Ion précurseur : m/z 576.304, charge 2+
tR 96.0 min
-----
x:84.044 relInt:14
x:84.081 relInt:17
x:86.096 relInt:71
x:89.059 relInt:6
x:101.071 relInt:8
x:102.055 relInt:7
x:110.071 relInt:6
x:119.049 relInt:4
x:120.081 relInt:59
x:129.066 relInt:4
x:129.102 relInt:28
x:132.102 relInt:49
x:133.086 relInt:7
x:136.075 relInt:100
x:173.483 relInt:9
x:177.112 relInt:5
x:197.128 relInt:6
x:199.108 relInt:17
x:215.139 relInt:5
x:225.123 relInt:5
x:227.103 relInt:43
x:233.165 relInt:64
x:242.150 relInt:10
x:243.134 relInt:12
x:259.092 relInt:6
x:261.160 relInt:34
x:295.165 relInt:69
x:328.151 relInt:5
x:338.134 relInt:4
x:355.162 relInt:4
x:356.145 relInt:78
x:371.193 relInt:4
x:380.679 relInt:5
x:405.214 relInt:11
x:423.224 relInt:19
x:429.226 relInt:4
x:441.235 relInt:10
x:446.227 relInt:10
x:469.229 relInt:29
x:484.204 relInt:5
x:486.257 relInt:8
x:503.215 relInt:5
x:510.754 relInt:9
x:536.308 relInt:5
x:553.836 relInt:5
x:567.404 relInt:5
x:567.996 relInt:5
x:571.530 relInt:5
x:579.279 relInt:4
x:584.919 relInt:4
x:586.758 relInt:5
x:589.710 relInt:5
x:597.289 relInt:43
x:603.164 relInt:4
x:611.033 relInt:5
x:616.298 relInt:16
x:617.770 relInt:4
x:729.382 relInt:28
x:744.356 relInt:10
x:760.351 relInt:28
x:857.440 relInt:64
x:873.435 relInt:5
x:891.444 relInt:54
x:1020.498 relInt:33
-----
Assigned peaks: y1 +L (132.102) | y2 +Y (295.165) | y3 +Q (423.224) | y4 +I (536.308) | y7 +PEE (891.444) | b2 +FI (261.160) | b5 +PEE (616.298) | b6 +I (729.382) | b7 +Q (857.440) | b8 +Y (1020.498) | y3-H2O (405.214) | y7-H2O (873.435) | a2 (233.165) | internal-PE-CO (199.108) | internal-EI-CO (215.139) | internal-EI-H2O (225.123) | internal-PE (227.103) | internal-IQ (242.150) | internal-EI (243.134) | internal-EE (259.092) | internal-PEE-H2O (338.134) | internal-PEE (356.145) | internal-EIQ (371.193) | internal-IPEE (469.229) | internal-PEEIQ (597.289) | internal-PEEIQY (760.351) | imm. E-H2O (84.044) | imm. L/I (86.096) | imm. Q (101.071) | imm. E (102.055) | imm. F (120.081) | imm. Y (136.075)
Sequence: FIPEEIQYL, 99%
PTMs: none; Molecular formula: C56H82N10O16; Monoisotopic mass: 1150.5910 Da; Matched intensity: 82%; Backbone bonds with an ion: 5 of 8; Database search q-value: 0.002; From protein: Volume-regulated anion channel subunit LRRC8B (LRRC8B, Q6P9F7); Residues: 693-701; Precursor neutral mass: 1150.593 Da; Stretches of unproven order: F1-I2, P3-E5

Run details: Biological source: Homo sapiens. Sample conditions: run type: fraction series; strain: SK-N-MC expressing HLA-A*02:01; material: cells; health: Ewing sarcoma; treatment: interferon gamma; dose: 100 IU/mL; time: 24 h; extract: HLA class I peptides (bb7.2 immunoprecipitation); fraction: 10. Digestion protocol: none (no protease). Fragment spectra were generated by HCD and measured on Orbitrap Fusion.